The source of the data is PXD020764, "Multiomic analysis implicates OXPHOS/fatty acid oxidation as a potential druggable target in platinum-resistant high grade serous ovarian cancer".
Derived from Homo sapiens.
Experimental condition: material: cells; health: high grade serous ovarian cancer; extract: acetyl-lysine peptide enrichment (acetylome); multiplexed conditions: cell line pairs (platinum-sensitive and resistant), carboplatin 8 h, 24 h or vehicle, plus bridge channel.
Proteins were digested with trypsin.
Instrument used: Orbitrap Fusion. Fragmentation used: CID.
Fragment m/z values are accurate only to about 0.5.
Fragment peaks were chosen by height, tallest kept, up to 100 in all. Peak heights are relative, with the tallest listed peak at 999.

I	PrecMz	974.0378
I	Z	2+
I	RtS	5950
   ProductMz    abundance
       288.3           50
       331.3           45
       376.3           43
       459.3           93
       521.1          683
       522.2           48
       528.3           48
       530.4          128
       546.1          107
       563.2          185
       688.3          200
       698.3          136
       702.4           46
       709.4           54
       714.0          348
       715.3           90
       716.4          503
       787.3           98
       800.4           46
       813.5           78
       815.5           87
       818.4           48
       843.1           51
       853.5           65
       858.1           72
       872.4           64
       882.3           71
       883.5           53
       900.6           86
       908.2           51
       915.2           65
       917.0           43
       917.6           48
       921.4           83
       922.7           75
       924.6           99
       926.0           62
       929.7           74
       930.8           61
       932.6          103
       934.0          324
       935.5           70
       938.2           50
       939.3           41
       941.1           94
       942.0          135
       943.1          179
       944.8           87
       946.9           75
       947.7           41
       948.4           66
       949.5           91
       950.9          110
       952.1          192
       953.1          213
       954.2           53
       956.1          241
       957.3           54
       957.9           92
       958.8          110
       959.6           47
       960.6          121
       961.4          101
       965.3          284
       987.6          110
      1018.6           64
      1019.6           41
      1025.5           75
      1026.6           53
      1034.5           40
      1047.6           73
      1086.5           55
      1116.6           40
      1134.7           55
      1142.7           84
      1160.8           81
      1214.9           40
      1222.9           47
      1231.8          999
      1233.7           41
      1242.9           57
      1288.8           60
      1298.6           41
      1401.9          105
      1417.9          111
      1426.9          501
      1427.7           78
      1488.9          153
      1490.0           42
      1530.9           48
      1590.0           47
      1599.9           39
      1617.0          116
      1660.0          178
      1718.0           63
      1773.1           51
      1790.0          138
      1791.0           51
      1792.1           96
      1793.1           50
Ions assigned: 288.3 y2 +LR, 530.4 y4 +LE, 900.6 y7 +IQE, 987.6 y8 +S, 1134.7 y9 +F, 1231.8 y10 +P, 1401.9 y11 +K(+42.01), 1488.9 y12 +S, 1617.0 y13 +Q, 331.3 b1 +(+229.16)-T, 459.3 b2 +Q, 716.4 b4 +SK(+42.01), 813.5 b5 +P, 960.6 b6 +F, 1047.6 b7 +S, 1160.8 b8 +I, 1288.8 b9 +Q, 1417.9 b10 +E, 1530.9 b11 +L, 1660.0 b12 +E, 1773.1 b13 +L, 883.5 y7-NH3, 1116.6 y9-H2O, 1599.9 y13-NH3, 1142.7 b8-H2O, 932.6 a6, 965.3 precursor-H2O 2+, 1490.0 y12 isotope
ID: (+229.16)-TQSK(+42.01)PFSIQELELR - firm
Modifications: a TMT 6/10/11-plex tag on the N-terminus and acetylation on K4; Elemental formula: C84[13C]4H144N21[15N]O27; Theoretical neutral mass: 1946.0676 Da; Error: -3.4 ppm; Matched intensity: 35%; Protein: Nuclear receptor corepressor 2 (NCOR2, Q9Y618); Location: 2023-2036; Precursor neutral mass: 1946.061 Da; Order not shown by the fragments: none